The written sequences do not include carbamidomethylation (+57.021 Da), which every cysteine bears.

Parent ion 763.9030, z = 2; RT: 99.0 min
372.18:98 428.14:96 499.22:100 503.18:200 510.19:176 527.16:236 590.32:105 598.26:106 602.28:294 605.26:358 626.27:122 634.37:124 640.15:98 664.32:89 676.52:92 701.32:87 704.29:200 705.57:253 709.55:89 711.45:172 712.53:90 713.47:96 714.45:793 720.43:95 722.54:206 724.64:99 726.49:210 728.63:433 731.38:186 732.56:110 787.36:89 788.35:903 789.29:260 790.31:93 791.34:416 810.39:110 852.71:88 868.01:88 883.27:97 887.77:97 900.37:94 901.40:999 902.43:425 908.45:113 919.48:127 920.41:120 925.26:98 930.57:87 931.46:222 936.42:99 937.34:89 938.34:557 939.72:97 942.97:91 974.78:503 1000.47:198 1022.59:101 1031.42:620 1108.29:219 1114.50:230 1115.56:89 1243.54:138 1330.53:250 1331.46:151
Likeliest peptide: VPSENVLGEVGSGFK(+8)
Assignment confidence: high, 99%
PTMs: a heavy SILAC label on K15; Formula: C61[13C]6H107N15[15N]2O23; Calculated monoisotopic mass: 1525.7868 Da; Precursor error: +3.1 ppm; Source protein: Very long-chain specific acyl-CoA dehydrogenase, mitochondrial (ACADVL, P49748); Taxon: Homo sapiens; Precursor neutral mass: 1525.791 Da
Peaks accounted for: 428.14: y4-H2O, 499.22: a5, 503.18: y5, 510.19: b5-NH3, 527.16: b5, 598.26: a6, 602.28: y6, 626.27: b6, 714.45: y14++, 731.38: y7, 732.56: y7 M+1, 788.35: y8, 789.29: y8 M+1, 901.40: y9, 902.43: y9 M+1, 908.45: b9-NH3, 925.26: b9, 1000.47: y10, 1114.50: y11, 1115.56: y11 M+1, 1243.54: y12, 1330.53: y13, 1331.46: y13 M+1

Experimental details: Sample: Homo sapiens. SILAC-labelled (light/medium/heavy) RPE-1 cells lysed in NP40 buffer; GFP nanotrap immunoisolation; pooled beads eluted in LDS buffer; SDS-PAGE separation; LC-MS/MS on LTQ Orbitrap Velos. Sample conditions: strain: RPE-1; material: cell lysate; extract: GFP nanotrap immunoprecipitation; silac channels: GFP (light), GFP-SNX3 (medium), GFP-SNX12 (heavy). Protease: trypsin. Instrument: LTQ Orbitrap Velos (fragmentation by CID). Fragment masses are of low resolution, good to about 0.5 m/z.